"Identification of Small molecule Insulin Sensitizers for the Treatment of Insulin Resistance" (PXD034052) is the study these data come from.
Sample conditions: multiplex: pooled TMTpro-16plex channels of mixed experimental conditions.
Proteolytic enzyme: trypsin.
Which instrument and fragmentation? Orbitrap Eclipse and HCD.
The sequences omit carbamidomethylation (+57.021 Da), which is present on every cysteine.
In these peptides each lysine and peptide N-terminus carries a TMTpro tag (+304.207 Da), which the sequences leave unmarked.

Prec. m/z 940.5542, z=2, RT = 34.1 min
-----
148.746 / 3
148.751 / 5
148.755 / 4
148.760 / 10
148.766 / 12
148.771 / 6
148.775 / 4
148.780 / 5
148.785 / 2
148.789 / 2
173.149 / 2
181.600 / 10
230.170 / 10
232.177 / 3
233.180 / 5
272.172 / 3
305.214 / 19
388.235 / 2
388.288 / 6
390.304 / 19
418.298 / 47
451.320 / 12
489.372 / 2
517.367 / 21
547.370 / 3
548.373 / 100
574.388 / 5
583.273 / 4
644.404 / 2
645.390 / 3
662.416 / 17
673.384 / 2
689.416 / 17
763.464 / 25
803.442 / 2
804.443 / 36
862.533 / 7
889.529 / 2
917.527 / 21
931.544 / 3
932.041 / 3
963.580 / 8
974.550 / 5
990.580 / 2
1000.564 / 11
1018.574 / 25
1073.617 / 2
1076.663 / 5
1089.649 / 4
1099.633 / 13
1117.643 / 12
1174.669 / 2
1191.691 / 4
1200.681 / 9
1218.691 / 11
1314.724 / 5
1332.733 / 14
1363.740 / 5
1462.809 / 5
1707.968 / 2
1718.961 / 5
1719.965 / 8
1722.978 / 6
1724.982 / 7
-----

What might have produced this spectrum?
1. IVGDDLTVTNPK: 99%

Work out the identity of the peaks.
y1	451.32
y2	548.37
y3	662.42
y4	763.46
y5	862.53
y6	963.58
y7	1076.66
y8	1191.69
y10	1363.74
y11	1462.81
b1	418.30
b2	517.37
b3	574.39
b4	689.42
b5	804.44
b6	917.53
b7	1018.57
b8	1117.64
b9	1218.69
b10	1332.73
y3-H2O	644.40
y3-NH3	645.39
y8-NH3	1174.67
b7-H2O	1000.56
b8-H2O	1099.63
b9-H2O	1200.68
b10-H2O	1314.72
a1	390.30
a2	489.37
a6	889.53
a7	990.58
a8	1089.65
parent-H2O++	931.54
parent-NH3++	932.04
tag ion	305.21

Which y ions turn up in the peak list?
y1, y2, y3, y4, y5, y6, y7, y8, y10 and y11.

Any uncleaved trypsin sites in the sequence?
It has none.

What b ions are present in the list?
b1, b2, b3, b4, b5, b6, b7, b8, b9 and b10.